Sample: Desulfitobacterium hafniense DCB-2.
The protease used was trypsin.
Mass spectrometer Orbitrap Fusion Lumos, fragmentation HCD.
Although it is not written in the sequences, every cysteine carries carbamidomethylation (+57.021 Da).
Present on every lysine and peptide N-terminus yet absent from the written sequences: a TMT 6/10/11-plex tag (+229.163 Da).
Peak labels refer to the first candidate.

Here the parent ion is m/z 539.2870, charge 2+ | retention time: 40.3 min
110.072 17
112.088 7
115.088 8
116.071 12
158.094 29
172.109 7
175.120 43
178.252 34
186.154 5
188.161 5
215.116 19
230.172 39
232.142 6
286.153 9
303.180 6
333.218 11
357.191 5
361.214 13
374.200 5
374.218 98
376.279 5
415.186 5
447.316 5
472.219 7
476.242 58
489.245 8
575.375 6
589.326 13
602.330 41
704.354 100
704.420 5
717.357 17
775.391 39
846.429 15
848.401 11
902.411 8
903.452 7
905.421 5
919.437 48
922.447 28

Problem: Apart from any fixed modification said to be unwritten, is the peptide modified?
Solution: No reportable modification.

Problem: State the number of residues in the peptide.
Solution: 8 residues long.

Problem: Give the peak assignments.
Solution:
* 112.09 = Imm-R-NH3
* 158.09 = y1-NH3
* 175.12 = y1
* 215.12 = y2-NH3
* 230.17 = intact tag
* 232.14 = y2
* 286.15 = y3-NH3
* 303.18 = y3
* 333.22 = a1
* 357.19 = y4-NH3
* 361.21 = b1
* 374.22 = y4
* 415.19 = DIDA internal
* 472.22 = y5-NH3
* 476.24 = b2
* 489.25 = y5
* 589.33 = b3
* 602.33 = y6
* 704.35 = b4
* 717.36 = y7
* 775.39 = b5
* 846.43 = b6
* 903.45 = b7

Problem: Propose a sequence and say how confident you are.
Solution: MDIDAAGR - 99%

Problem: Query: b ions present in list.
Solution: b1, b2, b3, b4, b5, b6 and b7.

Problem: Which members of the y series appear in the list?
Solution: y1, y2, y3, y4, y5, y6 and y7.

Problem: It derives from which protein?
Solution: Formate--tetrahydrofolate ligase 1 (fhs1, Q251P8), residues 544 to 551.

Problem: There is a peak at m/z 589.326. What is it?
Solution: Identity of m/z 589.326: b3 - the first 3 residues (MDI), charge 1+.